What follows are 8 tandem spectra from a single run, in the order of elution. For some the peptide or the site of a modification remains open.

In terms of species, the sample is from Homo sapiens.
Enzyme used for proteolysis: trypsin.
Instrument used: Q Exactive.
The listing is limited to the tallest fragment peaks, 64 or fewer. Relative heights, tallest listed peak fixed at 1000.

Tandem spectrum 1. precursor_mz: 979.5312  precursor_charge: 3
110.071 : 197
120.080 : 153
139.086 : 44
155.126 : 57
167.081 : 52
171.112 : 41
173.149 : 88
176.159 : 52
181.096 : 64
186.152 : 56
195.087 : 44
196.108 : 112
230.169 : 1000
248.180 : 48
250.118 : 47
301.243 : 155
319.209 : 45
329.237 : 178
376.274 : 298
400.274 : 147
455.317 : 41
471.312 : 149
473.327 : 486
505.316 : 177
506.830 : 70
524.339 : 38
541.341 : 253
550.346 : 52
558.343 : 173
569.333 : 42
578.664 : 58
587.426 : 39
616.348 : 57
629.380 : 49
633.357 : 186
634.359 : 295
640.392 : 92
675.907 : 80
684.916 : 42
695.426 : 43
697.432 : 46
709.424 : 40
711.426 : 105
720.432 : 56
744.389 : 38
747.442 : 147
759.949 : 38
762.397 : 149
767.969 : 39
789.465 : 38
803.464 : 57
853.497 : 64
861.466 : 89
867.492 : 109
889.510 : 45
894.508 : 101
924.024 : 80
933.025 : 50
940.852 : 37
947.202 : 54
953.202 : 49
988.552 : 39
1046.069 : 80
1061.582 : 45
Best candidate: [TMT6plex]-VAASPK[TMT6plex]S[Phospho]PTAALNESLVEC[Carbamidomethyl]PK[TMT6plex] (prob. 85%) or [TMT6plex]-VAASPK[TMT6plex]SPT[Phospho]AALNESLVEC[Carbamidomethyl]PK[TMT6plex] (prob. 10%)
Positional isomers that this scan does not fully resolve.
Monoisotopic mass: 2935.5698 Da; Error: +0.7 ppm; Backbone bonds with an ion: 11 of 20; From protein: Centrosomal protein of 55 kDa (CEP55, Q53EZ4)
Matched peaks (top candidate): 376.274 [y1 +K[TMT6plex]] | 473.327 [y2 +P] | 633.357 [y3 +C[Carbamidomethyl]] | 762.397 [y4 +E] | 861.466 [y5 +V] | 1061.582 [y7 +SL] | 329.237 [b1 +[TMT6plex]-V] | 400.274 [b2 +A] | 471.312 [b3 +A] | 558.343 [b4 +S] | 506.830 [b6++ +PK[TMT6plex]] | 455.317 [y2-H2O] | 744.389 [y4-H2O] | 541.341 [b7-H3PO4++] | 640.392 [b9-H3PO4++] | 675.907 [b10-H3PO4++] | 711.426 [b11-H3PO4++] | 767.969 [b12-H3PO4++] | 889.510 [b14-H3PO4++] | 933.025 [b15-H3PO4++] | 301.243 [a1] | 230.169 [tag ion]

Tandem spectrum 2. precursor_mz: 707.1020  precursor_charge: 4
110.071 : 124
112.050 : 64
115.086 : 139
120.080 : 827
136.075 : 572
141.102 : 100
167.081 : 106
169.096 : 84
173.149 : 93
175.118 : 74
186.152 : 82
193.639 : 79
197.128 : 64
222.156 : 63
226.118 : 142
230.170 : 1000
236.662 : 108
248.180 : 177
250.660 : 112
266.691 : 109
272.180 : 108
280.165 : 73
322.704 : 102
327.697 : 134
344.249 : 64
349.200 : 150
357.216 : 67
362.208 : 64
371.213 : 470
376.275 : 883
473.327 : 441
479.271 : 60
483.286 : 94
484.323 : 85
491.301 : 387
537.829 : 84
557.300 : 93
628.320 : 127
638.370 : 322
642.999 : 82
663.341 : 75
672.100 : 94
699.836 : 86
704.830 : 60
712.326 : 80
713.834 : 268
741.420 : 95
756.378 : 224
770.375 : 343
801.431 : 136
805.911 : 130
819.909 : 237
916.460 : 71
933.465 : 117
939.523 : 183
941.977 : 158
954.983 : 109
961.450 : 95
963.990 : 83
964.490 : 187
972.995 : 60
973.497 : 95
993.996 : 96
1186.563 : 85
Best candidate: [TMT6plex]-RNAT[Phospho]SPQVQRPSFMDYFDK[TMT6plex] (prob. 65%) or [TMT6plex]-RNATS[Phospho]PQVQRPSFMDYFDK[TMT6plex] (prob. 35%)
Positional isomers that this scan does not fully resolve.
From protein: Serine/threonine-protein kinase 3 (STK3, Q13188)
Matched peaks (top candidate): 376.275 [y1 +K[TMT6plex]] | 491.301 [y2 +D] | 638.370 [y3 +F] | 801.431 [y4 +Y] | 916.460 [y5 +D] | 993.996 [y14++] | 193.639 [b1++ +[TMT6plex]-R] | 250.660 [b2++ +N] | 483.286 [b2-NH3] | 327.697 [b4-H3PO4++] | 741.420 [b5-H3PO4] | 371.213 [b5-H3PO4++] | 963.990 [b15-H3PO4++] | 120.080 [imm(F)] | 136.075 [imm(Y)] | 230.170 [tag ion] | 964.490 [b15-H3PO4++ M+1]

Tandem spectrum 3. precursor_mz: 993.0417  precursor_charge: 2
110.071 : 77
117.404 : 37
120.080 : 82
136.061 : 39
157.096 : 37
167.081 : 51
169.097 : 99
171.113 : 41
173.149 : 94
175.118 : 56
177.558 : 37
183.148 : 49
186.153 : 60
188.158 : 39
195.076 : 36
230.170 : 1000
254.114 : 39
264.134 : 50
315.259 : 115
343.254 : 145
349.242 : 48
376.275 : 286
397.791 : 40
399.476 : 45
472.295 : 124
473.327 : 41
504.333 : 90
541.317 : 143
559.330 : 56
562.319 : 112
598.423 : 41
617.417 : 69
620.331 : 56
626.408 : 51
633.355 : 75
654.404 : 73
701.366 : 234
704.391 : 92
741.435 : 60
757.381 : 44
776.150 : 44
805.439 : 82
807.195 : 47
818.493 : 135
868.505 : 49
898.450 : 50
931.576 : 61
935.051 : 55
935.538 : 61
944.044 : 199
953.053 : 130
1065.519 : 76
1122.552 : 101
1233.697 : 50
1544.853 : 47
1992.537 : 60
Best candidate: [TMT6plex]-IES[Phospho]LSSQLSNLQK[TMT6plex] (prob. 85%) or [TMT6plex]-IESLS[Phospho]SQLSNLQK[TMT6plex] (prob. 10%)
Positional isomers that this scan does not fully resolve.
Monoisotopic mass: 1984.0648 Da; Error: +2.1 ppm; Backbone bonds with an ion: 8 of 12; From protein: Lamin-B1 (LMNB1, P20700)
Matched peaks (top candidate): 376.275 [y1 +K[TMT6plex]] | 504.333 [y2 +Q] | 617.417 [y3 +L] | 818.493 [y5 +SN] | 931.576 [y6 +L] | 1233.697 [y9 +SSQ] | 343.254 [b1 +[TMT6plex]-I] | 472.295 [b2 +E] | 1544.853 [y12-H3PO4] | 541.317 [b3-H3PO4] | 654.404 [b4-H3PO4] | 741.435 [b5-H3PO4] | 315.259 [a1] | 944.044 [precursor-H3PO4++] | 230.170 [tag ion]

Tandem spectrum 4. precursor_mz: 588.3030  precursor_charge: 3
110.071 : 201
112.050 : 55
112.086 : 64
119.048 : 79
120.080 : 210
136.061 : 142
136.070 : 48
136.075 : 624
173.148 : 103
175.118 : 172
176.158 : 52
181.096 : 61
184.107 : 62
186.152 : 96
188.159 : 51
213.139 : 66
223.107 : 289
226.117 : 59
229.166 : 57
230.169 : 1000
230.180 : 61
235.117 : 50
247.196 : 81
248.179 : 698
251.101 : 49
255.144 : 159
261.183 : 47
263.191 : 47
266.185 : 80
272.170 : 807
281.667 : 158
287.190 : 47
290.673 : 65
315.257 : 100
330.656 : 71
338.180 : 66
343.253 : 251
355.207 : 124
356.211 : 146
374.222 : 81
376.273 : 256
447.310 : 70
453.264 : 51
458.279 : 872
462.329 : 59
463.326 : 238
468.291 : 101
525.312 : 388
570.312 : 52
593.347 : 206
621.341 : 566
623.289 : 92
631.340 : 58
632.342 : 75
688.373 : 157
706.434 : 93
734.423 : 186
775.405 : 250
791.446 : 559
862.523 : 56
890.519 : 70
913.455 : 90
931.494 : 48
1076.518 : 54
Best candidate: [TMT6plex]-LDYLGVSYGLT[Phospho]PR (prob. 99%)
Monoisotopic mass: 1761.8905 Da; Error: -1.9 ppm; Backbone bonds with an ion: 9 of 12; From protein: RNA cytidine acetyltransferase (NAT10, Q9H0A0)
Matched peaks: 175.118 [y1 +R] | 272.170 [y2 +P] | 623.289 [y5 +GLT[Phospho]] | 343.253 [b1 +[TMT6plex]-L] | 458.279 [b2 +D] | 621.341 [b3 +Y] | 734.423 [b4 +L] | 791.446 [b5 +G] | 890.519 [b6 +V] | 255.144 [y2-NH3] | 355.207 [y3-H3PO4] | 468.291 [y4-H3PO4] | 525.312 [y5-H3PO4] | 688.373 [y6-H3PO4] | 775.405 [y7-H3PO4] | 931.494 [y9-H3PO4] | 315.257 [a1] | 593.347 [a3] | 706.434 [a4] | 862.523 [a6] | 223.107 [int. SY-CO] | 251.101 [int. SY] | 112.086 [imm(R-NH3)] | 136.075 [imm(Y)] | 230.169 [tag ion]

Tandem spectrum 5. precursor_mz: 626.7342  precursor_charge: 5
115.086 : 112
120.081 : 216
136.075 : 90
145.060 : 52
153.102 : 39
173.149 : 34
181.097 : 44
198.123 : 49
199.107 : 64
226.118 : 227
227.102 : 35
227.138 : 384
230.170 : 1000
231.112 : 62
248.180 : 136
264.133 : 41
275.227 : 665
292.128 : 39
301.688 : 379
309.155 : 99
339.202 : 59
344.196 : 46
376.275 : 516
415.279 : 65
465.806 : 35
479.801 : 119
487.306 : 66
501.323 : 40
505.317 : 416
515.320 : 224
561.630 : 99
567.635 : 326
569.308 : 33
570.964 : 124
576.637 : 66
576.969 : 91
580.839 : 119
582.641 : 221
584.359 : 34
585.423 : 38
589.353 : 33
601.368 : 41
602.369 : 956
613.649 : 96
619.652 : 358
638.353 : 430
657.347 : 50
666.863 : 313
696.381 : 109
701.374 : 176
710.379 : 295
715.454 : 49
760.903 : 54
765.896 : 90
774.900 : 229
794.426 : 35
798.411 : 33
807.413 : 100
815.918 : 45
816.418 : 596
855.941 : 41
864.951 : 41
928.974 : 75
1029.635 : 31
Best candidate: [TMT6plex]-K[TMT6plex]IEEAMDGSET[Phospho]PQLFTVLPEK[TMT6plex] (prob. 95%)
Monoisotopic mass: 3128.6325 Da; Error: +0.7 ppm; Backbone bonds with an ion: 12 of 20; From protein: Splicing factor 3B subunit 2 (SF3B2, Q13435)
Matched peaks: 376.275 [y1 +K[TMT6plex]] | 505.317 [y2 +E] | 602.369 [y3 +P] | 301.688 [y3++] | 715.454 [y4 +L] | 855.941 [y12++] | 415.279 [b3++ +[TMT6plex]-K[TMT6plex]IE] | 479.801 [b4++ +E] | 1029.635 [b5 +A] | 515.320 [b5++] | 580.839 [b6++ +M] | 638.353 [b7++ +D] | 666.863 [b8++ +G] | 710.379 [b9++ +S] | 774.900 [b10++ +E] | 487.306 [y2-H2O] | 584.359 [y3-H2O] | 701.374 [b9-H2O++] | 765.896 [b10-H2O++] | 816.418 [b11-H3PO4++] | 864.951 [b12-H3PO4++] | 928.974 [b13-H3PO4++] | 145.060 [int. GS] | 198.123 [int. PQ-CO] | 199.107 [int. PE-CO] | 226.118 [int. PQ] | 227.102 [int. PE] | 339.202 [int. PQL] | 120.081 [imm(F)] | 230.170 [tag ion]

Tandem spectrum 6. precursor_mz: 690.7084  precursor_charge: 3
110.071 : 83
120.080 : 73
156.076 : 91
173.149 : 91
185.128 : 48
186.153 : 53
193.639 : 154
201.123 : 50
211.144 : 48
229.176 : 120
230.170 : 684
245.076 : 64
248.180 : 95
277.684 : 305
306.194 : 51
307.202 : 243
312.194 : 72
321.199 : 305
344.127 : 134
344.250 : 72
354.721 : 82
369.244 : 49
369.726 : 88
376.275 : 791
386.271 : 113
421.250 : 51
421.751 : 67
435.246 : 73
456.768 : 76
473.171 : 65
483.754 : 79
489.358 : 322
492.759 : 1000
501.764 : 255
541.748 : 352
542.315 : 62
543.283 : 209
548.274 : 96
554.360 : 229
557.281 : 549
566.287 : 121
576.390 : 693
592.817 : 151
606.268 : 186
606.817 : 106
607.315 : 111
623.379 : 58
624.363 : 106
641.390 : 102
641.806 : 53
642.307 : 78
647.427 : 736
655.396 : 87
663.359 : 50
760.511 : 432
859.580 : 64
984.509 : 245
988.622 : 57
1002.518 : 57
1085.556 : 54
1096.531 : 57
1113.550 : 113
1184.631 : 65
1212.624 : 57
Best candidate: [TMT6plex]-RVS[Phospho]SPMDEVLASLK[TMT6plex] (prob. 90%) or [TMT6plex]-RVSS[Phospho]PMDEVLASLK[TMT6plex] (prob. 10%)
Positional isomers that this scan does not fully resolve.
Monoisotopic mass: 2069.0998 Da; Error: +1.7 ppm; Backbone bonds with an ion: 8 of 13; From protein: Junction-mediating and -regulatory protein (JMY, Q8N9B5)
Matched peaks (top candidate): 376.275 [y1 +K[TMT6plex]] | 489.358 [y2 +L] | 576.390 [y3 +S] | 647.427 [y4 +A] | 760.511 [y5 +L] | 859.580 [y6 +V] | 988.622 [y7 +E] | 386.271 [b1 +[TMT6plex]-R] | 193.639 [b1++] | 541.748 [b7++] | 606.268 [b8++ +E] | 554.360 [b3-H3PO4] | 277.684 [b3-H3PO4++] | 641.390 [b4-H3PO4] | 321.199 [b4-H3PO4++] | 369.726 [b5-H3PO4++] | 435.246 [b6-H3PO4++] | 984.509 [b7-H3PO4] | 492.759 [b7-H3PO4++] | 1113.550 [b8-H3PO4] | 557.281 [b8-H3PO4++] | 1212.624 [b9-H3PO4] | 606.817 [b9-H3PO4++] | 663.359 [b10-H3PO4++] | 185.128 [int. LA] | 201.123 [int. SL] | 245.076 [int. DE] | 344.127 [int. PMD] | 473.171 [int. PMDE] | 230.170 [tag ion] | 607.315 [b9-H3PO4++ M+1]

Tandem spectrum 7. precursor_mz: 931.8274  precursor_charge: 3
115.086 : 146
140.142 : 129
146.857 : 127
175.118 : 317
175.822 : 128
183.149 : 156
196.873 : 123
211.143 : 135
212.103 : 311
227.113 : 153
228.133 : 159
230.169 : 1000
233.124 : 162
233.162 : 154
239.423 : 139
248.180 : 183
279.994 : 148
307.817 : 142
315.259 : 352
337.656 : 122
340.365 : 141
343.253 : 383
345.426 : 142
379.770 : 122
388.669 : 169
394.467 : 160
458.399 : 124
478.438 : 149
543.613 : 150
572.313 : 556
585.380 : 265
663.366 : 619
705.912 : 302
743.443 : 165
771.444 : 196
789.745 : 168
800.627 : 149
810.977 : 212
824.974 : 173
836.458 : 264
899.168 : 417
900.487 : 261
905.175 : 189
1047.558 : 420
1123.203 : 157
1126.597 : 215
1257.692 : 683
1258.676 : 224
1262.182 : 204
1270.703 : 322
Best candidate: [TMT6plex]-LLEGEESRIS[Phospho]LPLPNFSSLNLR (prob. 90%)
Monoisotopic mass: 2792.4677 Da; Error: -2.6 ppm; Backbone bonds with an ion: 9 of 21; From protein: Vimentin (VIM, P08670)
Matched peaks: 175.118 [y1 +R] | 836.458 [y7] | 1047.558 [y9 +PN] | 1257.692 [y11 +PL] | 343.253 [b1 +[TMT6plex]-L] | 585.380 [b3 +LE] | 771.444 [b5 +GE] | 900.487 [b6 +E] | 572.313 [b8++ +SR] | 1126.597 [b8-NH3] | 663.366 [b10-H3PO4++] | 824.974 [b13-H3PO4++] | 315.259 [a1] | 743.443 [a5] | 899.168 [precursor-H3PO4+++] | 183.149 [int. LP-CO] | 211.143 [int. LP] | 212.103 [int. PN] | 228.133 [int. LN] | 230.169 [tag ion]

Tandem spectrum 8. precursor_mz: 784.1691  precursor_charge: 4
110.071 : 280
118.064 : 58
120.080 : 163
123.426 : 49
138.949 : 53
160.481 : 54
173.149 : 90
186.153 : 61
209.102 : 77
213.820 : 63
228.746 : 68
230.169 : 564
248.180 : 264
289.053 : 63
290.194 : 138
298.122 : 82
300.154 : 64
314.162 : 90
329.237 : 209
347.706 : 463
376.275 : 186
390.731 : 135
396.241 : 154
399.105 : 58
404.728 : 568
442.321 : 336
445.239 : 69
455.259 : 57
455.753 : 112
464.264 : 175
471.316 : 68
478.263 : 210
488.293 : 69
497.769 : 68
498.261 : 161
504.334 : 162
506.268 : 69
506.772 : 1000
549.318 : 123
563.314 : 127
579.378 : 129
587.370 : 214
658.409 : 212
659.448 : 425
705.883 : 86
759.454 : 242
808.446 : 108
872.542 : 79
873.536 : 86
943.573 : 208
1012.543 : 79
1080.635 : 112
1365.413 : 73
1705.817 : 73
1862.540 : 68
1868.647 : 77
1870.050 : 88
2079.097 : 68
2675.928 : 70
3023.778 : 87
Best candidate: [TMT6plex]-VIHDNFGIVEGLMTTVHAITAT[Phospho]QK[TMT6plex] (prob. 99%)
Monoisotopic mass: 3132.6449 Da; Error: +0.8 ppm; Backbone bonds with an ion: 11 of 23; From protein: Glyceraldehyde-3-phosphate dehydrogenase (GAPDH, P04406)
Matched peaks: 376.275 [y1 +K[TMT6plex]] | 504.334 [y2 +Q] | 329.237 [b1 +[TMT6plex]-V] | 442.321 [b2 +I] | 579.378 [b3 +H] | 290.194 [b3++] | 347.706 [b4++ +D] | 808.446 [b5 +N] | 404.728 [b5++] | 478.263 [b6++ +F] | 1012.543 [b7 +G] | 506.772 [b7++] | 563.314 [b8++ +I] | 705.883 [b11++ +VEG] | 587.370 [y3-H3PO4] | 658.409 [y4-H3PO4] | 759.454 [y5-H3PO4] | 872.542 [y6-H3PO4] | 943.573 [y7-H3PO4] | 1080.635 [y8-H3PO4] | 497.769 [b7-H2O++] | 498.261 [b7-NH3++] | 209.102 [int. HA] | 300.154 [int. EGL] | 110.071 [imm(H)] | 120.080 [imm(F)] | 230.169 [tag ion]